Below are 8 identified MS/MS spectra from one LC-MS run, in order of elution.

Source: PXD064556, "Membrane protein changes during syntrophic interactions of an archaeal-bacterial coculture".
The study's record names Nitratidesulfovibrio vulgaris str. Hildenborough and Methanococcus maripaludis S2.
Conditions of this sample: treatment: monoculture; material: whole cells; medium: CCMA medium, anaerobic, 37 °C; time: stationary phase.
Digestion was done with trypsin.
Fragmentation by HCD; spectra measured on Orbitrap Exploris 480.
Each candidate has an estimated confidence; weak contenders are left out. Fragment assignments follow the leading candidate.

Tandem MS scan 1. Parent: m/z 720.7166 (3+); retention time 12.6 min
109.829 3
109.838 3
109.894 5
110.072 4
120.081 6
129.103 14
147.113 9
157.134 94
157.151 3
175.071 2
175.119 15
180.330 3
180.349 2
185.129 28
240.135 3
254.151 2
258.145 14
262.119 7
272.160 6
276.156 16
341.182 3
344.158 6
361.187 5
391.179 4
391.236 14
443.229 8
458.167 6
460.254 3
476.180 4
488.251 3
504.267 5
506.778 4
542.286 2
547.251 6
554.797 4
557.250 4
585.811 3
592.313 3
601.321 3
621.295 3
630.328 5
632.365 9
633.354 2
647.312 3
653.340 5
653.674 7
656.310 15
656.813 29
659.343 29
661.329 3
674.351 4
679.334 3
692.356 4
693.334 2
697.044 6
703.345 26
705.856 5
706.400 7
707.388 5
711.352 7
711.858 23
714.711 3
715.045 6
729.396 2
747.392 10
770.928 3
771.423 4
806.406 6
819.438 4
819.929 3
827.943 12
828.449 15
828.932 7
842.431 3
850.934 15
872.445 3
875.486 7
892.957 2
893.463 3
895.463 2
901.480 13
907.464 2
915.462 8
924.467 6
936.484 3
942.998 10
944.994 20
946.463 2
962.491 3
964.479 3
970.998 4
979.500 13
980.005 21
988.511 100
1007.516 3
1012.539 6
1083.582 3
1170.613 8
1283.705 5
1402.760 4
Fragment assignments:
147.113,y1
276.156,y2
391.179,y3
504.267,y4
632.365,y5
747.392,y6
875.486,y7
1012.539,y8
506.778,y8 2+
1083.582,y9
1170.613,y10
585.811,y10 2+
1283.705,y11
706.400,y12 2+
770.928,y13 2+
827.943,y14 2+
901.480,y15 2+
944.994,y16 2+
630.328,y16 3+
988.511,y17 2+
659.343,y17 3+
185.129,b2
272.160,b3
707.388,b13 2+
828.932,b15 2+
942.998,b17 2+
1007.516,b18 2+
129.103,y1-H2O
258.145,y2-H2O
633.354,y11-H2O 2+
819.438,y14-NH3 2+
892.957,y15-NH3 2+
936.484,y16-NH3 2+
979.500,y17-H2O 2+
980.005,y17-NH3 2+
254.151,b3-H2O
341.182,b4-H2O
488.251,b5-H2O
819.929,b15-H2O 2+
157.134,a2
714.711,parent-H2O 3+
715.045,parent-NH3 3+
175.071,SS internal
262.119,FN internal
110.072,imm. H
120.081,imm. F
771.423,y13 2+ isotope
828.449,y14 2+ isotope
893.463,y15-NH3 2+ isotope
Possible identities:
1) AISSFNEKISAHKDKLDEK	firm, 99%

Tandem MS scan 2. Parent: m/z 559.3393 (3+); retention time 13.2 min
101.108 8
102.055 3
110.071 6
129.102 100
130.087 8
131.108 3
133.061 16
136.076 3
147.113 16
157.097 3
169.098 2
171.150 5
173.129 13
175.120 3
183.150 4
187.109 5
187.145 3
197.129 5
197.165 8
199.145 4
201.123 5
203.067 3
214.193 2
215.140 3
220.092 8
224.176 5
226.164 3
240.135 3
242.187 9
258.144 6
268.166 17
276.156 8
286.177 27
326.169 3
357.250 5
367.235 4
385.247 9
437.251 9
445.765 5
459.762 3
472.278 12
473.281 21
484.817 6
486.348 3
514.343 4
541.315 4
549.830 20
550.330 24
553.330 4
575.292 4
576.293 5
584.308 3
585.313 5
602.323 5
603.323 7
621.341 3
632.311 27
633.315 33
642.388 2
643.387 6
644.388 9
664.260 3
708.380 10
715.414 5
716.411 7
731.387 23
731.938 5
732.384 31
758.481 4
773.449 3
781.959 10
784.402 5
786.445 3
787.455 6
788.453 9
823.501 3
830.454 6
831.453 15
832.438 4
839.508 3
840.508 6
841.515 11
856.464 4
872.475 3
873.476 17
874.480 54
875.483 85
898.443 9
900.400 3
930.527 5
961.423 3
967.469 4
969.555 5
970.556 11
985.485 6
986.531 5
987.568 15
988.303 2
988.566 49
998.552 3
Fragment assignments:
147.113,y1
758.481,y6
484.817,y8 2+
553.330,y9 2+
781.959,y13 2+
215.140,b2
286.177,b3
708.380,b6
459.762,b8 2+
129.102,y1-H2O
130.087,y1-NH3
258.144,y2-NH3
773.449,y13-NH3 2+
197.129,b2-H2O
268.166,b3-H2O
187.145,a2
101.108,imm. K
102.055,imm. E
110.071,imm. H
Possible identities:
1) LTAERHPILEKLQK	good, 90%
Probable second peptide in the scan: VSVVVGGGNTAR (2+, m/z 558.31): y1 175.120, b2 187.109, b4 385.247, y6 575.292, y7 632.311, y9 830.454

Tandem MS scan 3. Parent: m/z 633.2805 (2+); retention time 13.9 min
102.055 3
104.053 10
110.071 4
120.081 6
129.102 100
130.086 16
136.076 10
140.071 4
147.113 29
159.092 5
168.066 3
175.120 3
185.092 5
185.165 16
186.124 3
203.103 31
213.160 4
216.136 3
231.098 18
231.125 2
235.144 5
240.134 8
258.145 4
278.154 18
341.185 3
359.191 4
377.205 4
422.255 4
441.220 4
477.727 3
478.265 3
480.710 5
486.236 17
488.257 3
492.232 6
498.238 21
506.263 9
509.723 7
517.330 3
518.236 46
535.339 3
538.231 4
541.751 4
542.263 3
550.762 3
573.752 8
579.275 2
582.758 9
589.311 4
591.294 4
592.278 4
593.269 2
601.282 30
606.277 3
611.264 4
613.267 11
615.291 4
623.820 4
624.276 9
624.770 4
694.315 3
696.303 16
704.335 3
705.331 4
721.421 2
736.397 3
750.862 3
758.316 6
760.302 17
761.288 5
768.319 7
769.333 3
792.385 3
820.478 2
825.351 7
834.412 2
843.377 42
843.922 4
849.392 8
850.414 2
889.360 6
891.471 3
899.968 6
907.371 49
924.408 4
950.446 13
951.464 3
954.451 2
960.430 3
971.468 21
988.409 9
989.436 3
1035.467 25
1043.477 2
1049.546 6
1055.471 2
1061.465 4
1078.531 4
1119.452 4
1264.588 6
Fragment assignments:
147.113,y1
278.154,y2
441.220,y3
498.238,y4
613.267,y5
760.302,y6
907.371,y7
1035.467,y8
518.236,y8 2+
582.758,y9 2+
231.098,b2
359.191,b3
506.263,b4
768.319,b6
825.351,b7
988.409,b8
1119.452,b9
129.102,y1-H2O
130.086,y1-NH3
696.303,y6-CH4SO
843.377,y7-CH4SO
889.360,y7-H2O
971.468,y8-CH4SO
486.236,y8-CH4SO 2+
509.723,y8-NH3 2+
550.762,y9-CH4SO 2+
573.752,y9-H2O 2+
341.185,b3-H2O
924.408,b8-CH4SO
203.103,a2
478.265,a4
601.282,parent-CH4SO 2+
624.276,parent-H2O 2+
624.770,parent-NH3 2+
240.134,EK-H2O internal
258.145,EK internal
538.231,KFM[Oxidation]D internal
102.055,imm. E
104.053,imm. M
120.081,imm. F
136.076,imm. Y
Possible identities:
1) TEKFM[Oxidation]DGYMK	firm, 99%
Probable second peptide in the scan: VLGKHVWQTGSNVDTEK (3+, m/z 633.33): b2 213.160, y3 377.205, y4 492.232, b5 535.339, y8 849.392, y9 950.446, y11 1264.588

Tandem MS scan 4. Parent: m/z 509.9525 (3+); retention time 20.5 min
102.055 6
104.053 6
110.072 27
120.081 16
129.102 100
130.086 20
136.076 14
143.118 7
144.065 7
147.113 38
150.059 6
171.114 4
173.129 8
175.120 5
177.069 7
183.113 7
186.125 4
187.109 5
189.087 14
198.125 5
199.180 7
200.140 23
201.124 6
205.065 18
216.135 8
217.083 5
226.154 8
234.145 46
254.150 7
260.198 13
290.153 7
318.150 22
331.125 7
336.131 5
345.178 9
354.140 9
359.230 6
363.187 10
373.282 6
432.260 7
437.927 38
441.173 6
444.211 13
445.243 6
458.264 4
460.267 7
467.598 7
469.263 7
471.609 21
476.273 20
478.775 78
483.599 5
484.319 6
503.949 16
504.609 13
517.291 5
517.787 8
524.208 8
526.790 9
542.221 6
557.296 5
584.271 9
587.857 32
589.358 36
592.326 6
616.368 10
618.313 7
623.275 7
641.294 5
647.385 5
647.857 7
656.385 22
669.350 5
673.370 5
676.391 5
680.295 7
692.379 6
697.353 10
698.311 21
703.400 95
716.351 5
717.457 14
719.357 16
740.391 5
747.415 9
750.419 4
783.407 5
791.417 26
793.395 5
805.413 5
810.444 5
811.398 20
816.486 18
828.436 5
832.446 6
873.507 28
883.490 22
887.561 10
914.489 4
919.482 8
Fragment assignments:
147.113,y1
234.145,y2
363.187,y3
476.273,y4
589.358,y5
717.457,y6
359.230,y6 2+
887.561,y8
587.857,y11 2+
656.385,y12 2+
437.927,y12 3+
471.609,y13 3+
217.083,b2
354.140,b3
441.173,b4
542.221,b5
641.294,b6
698.311,b7
811.398,b8
526.790,b10 2+
647.857,b12 2+
129.102,y1-H2O
130.086,y1-NH3
216.135,y2-H2O
345.178,y3-H2O
458.264,y4-H2O
647.385,y12-H2O 2+
336.131,b3-H2O
524.208,b5-H2O
623.275,b6-H2O
680.295,b7-H2O
793.395,b8-H2O
517.787,b10-H2O 2+
189.087,a2
783.407,a8
503.949,parent-H2O 3+
102.055,imm. E
110.072,imm. H
Possible identities:
1) DTHSTVGLKLIESK	firm, 99%
Probable second peptide in the scan: M[Oxidation]GISNELIK (2+, m/z 510.78): b2 205.065, y2 260.198, b3 318.150, y3 373.282, y5 616.368, y6 703.400, y7 816.486, y8 873.507

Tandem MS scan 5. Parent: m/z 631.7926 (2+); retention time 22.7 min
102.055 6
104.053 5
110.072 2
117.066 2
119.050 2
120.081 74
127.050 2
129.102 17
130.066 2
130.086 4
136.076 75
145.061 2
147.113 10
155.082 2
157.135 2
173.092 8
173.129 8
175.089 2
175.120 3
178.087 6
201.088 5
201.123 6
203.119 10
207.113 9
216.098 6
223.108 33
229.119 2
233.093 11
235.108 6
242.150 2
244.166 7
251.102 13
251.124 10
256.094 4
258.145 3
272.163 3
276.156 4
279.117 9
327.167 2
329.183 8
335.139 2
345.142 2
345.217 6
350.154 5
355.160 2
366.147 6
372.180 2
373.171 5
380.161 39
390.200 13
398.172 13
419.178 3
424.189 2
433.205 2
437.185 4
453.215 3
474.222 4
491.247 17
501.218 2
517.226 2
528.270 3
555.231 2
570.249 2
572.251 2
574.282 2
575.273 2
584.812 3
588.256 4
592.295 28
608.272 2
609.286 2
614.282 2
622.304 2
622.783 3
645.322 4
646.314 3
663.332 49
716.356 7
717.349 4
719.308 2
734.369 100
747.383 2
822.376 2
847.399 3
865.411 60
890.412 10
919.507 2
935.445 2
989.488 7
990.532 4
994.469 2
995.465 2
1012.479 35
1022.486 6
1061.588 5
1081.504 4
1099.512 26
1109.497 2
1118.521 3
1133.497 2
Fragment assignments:
147.113,y1
276.156,y2
390.200,y3
491.247,y4
592.295,y5
663.332,y6
734.369,y7
865.411,y8
433.205,y8 2+
1012.479,y9
1099.512,y10
251.102,b2
398.172,b3
129.102,y1-H2O
130.086,y1-NH3
258.145,y2-H2O
373.171,y3-NH3
474.222,y4-NH3
574.282,y5-H2O
575.273,y5-NH3
645.322,y6-H2O
716.356,y7-H2O
717.349,y7-NH3
847.399,y8-H2O
994.469,y9-H2O
1081.504,y10-H2O
233.093,b2-H2O
380.161,b3-H2O
223.108,a2
622.783,parent-H2O 2+
155.082,AT-H2O internal
173.092,AT internal
207.113,SF-CO internal
216.098,TN internal
235.108,SF internal
279.117,FM internal
345.142,TNE internal
350.154,FMA internal
366.147,SFM internal
437.185,SFMA internal
102.055,imm. E
104.053,imm. M
120.081,imm. F
136.076,imm. Y
995.465,y9-H2O isotope
Possible identities:
1) YSFMAATTNEK	firm, 99%

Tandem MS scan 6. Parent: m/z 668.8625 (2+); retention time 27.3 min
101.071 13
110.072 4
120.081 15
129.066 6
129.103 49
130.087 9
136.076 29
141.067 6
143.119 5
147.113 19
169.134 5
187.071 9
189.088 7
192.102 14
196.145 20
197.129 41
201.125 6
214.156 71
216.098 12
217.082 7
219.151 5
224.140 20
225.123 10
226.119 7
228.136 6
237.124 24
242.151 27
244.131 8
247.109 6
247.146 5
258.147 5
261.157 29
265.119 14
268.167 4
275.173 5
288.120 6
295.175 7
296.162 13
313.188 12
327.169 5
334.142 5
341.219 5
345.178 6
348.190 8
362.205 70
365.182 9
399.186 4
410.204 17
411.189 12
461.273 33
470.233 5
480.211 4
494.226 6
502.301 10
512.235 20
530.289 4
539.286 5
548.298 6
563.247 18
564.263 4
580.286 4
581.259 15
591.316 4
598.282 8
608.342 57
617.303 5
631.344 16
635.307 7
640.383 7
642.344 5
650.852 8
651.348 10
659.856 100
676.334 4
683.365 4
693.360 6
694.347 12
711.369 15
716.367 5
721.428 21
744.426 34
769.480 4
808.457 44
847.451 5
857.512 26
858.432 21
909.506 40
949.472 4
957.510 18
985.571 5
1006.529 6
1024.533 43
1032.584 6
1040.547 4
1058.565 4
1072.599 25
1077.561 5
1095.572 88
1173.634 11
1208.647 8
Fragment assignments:
147.113,y1
261.157,y2
362.205,y3
461.273,y4
608.342,y5
721.428,y6
808.457,y7
909.506,y8
1024.533,y9
1095.572,y10
1208.647,y11
242.151,b2
313.188,b3
129.103,y1-H2O
130.087,y1-NH3
244.131,y2-NH3
345.178,y3-NH3
591.316,y5-NH3
1006.529,y9-H2O
1077.561,y10-H2O
539.286,y10-H2O 2+
224.140,b2-H2O
225.123,b2-NH3
295.175,b3-H2O
296.162,b3-NH3
410.204,b4-H2O
411.189,b4-NH3
512.235,b5-NH3
598.282,b6-H2O
711.369,b7-H2O
858.432,b8-H2O
957.510,b9-H2O
1058.565,b10-H2O
101.071,a1
214.156,a2
659.856,parent-H2O 2+
187.071,AD internal
189.088,TS internal
201.125,SI internal
216.098,TN internal
217.082,DT internal
219.151,FV-CO internal
247.146,FV internal
288.120,ADT internal
348.190,SIF internal
120.081,imm. F
Possible identities:
1) QLADTSIFVTNK	firm, 99%

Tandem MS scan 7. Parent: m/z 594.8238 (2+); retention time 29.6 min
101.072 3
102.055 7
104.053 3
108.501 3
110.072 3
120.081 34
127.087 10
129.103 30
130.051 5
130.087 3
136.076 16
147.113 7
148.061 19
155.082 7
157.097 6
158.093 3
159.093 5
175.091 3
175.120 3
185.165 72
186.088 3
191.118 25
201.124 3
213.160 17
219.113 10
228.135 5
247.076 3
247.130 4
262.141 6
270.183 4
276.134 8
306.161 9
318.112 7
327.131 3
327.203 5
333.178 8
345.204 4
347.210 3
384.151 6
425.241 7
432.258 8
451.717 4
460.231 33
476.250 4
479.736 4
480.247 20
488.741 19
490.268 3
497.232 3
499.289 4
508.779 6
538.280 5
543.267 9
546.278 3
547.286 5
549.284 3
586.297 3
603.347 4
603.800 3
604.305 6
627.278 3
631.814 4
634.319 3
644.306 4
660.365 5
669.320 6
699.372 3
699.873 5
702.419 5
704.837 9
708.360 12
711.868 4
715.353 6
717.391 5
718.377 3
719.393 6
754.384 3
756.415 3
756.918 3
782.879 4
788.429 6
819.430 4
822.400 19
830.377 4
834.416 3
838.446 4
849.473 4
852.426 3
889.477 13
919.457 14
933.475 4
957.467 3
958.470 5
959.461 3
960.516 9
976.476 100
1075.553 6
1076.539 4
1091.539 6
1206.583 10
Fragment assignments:
147.113,y1
262.141,y2
333.178,y3
480.247,y4
708.360,y6
822.400,y7
919.457,y8
460.231,y8 2+
976.476,y9
488.741,y9 2+
1075.553,y10
538.280,y10 2+
213.160,b2
270.183,b3
129.103,y1-H2O
130.087,y1-NH3
451.717,y8-NH3 2+
958.470,y9-H2O
959.461,y9-NH3
479.736,y9-H2O 2+
838.446,b8-H2O
185.165,a2
127.087,GP-CO internal
155.082,GP internal
157.097,VG internal
327.131,PND internal
384.151,GPND internal
120.081,imm. F
Possible identities:
1) LVGPNDLFADK	good, 90%
Probable second peptide in the scan: AFGVAMDMATQIDERK (3+, m/z 594.96): b2 219.113, b3 276.134, y3 432.258, y4 547.286, y6 788.429, y7 889.477, y8 960.516, y10 1206.583

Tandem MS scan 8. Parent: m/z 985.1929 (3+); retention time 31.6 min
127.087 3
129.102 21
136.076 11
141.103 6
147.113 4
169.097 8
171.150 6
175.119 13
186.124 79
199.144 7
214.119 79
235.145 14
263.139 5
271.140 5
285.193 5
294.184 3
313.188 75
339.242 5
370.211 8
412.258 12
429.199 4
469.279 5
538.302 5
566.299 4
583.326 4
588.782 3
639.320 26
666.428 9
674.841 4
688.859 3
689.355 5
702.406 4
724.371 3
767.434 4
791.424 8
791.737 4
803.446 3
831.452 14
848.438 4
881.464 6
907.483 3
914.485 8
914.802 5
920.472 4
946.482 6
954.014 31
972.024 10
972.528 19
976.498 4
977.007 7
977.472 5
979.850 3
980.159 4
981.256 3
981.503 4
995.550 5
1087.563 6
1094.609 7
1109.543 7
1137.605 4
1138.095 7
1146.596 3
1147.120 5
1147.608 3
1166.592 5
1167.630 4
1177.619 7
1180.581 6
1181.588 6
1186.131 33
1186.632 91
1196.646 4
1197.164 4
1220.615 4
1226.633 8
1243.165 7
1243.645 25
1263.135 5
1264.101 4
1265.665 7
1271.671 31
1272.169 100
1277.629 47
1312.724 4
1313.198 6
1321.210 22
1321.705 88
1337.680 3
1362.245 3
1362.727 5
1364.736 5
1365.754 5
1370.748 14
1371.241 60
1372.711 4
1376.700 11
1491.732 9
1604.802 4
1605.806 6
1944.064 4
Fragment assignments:
175.119,y1
702.406,y5
831.452,y6
946.482,y7
1109.543,y8
1180.581,y9
1277.629,y10
639.320,y10 2+
1376.700,y11
688.859,y11 2+
1491.732,y12
1604.802,y13
972.024,y16 2+
1137.605,y19 2+
1186.131,y20 2+
1243.165,y21 2+
1271.671,y22 2+
1321.210,y23 2+
1370.748,y24 2+
214.119,b2
313.188,b3
412.258,b4
469.279,b5
583.326,b6
1177.619,y20-NH3 2+
1263.135,y22-NH3 2+
566.299,b6-NH3
914.485,b18-NH3 2+
995.550,b19-H2O 2+
186.124,a2
285.193,a3
141.103,PA-CO internal
169.097,PA internal
171.150,VV-CO internal
199.144,VV internal
271.140,VGN internal
339.242,PIK internal
370.211,VVGN internal
429.199,PTTE internal
136.076,imm. Y
689.355,y11 2+ isotope
972.528,y16 2+ isotope
1181.588,y9 isotope
1605.806,y13 isotope
Possible identities:
1) NVVVGNPTTEPIKIDVPAYDENWVKR	firm, 99%